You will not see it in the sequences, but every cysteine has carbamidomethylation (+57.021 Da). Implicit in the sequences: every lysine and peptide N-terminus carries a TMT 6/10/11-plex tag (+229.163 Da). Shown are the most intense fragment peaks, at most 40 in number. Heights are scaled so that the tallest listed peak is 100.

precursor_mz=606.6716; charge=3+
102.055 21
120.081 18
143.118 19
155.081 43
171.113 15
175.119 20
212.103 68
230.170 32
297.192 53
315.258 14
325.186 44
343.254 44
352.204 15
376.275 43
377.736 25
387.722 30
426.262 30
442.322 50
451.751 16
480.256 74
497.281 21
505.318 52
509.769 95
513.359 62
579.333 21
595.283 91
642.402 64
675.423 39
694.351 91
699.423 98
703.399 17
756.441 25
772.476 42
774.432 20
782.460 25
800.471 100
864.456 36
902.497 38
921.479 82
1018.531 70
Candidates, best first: {"IVAEGTPGGLVDTFGR": 0.99}
Formula: C78[13C]4H133N20[15N]O25
Precursor error: +2.4 ppm
Share of listed intensity explained: 75%
Neutral mass: 1816.993 Da
Residues whose order the peaks leave open: G9-L10, T13-G15
Assignments: [(800.47, "b6+"), (699.42, "b5+"), (509.77, "y10++"), (595.28, "y5+"), (694.35, "y6+"), (921.48, "y9+"), (480.26, "y4+"), (1018.53, "y10+"), (212.10, "internal-PGG"), (642.40, "b4+"), (513.36, "b3+"), (442.32, "b2+"), (343.25, "b1+"), (325.19, "internal-PGGL"), (155.08, "internal-PG"), (772.48, "a6+"), (864.46, "y8+"), (230.17, "cleaved tag"), (782.46, "b6-H2O+"), (102.06, "imm(E)"), (175.12, "y1+"), (143.12, "internal-VA-CO"), (120.08, "imm(F)"), (171.11, "internal-VA"), (315.26, "a1+")]

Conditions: Species: Oceanidesulfovibrio marinus. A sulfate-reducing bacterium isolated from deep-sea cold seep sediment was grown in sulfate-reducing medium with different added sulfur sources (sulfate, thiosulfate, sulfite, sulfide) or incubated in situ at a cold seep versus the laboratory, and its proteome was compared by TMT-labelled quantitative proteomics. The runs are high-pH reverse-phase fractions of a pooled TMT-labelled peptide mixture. Sample conditions: run type: fraction series; strain: CS1; material: cells. Proteins were digested with trypsin. Fragment spectra were generated by HCD and measured on Q Exactive Plus.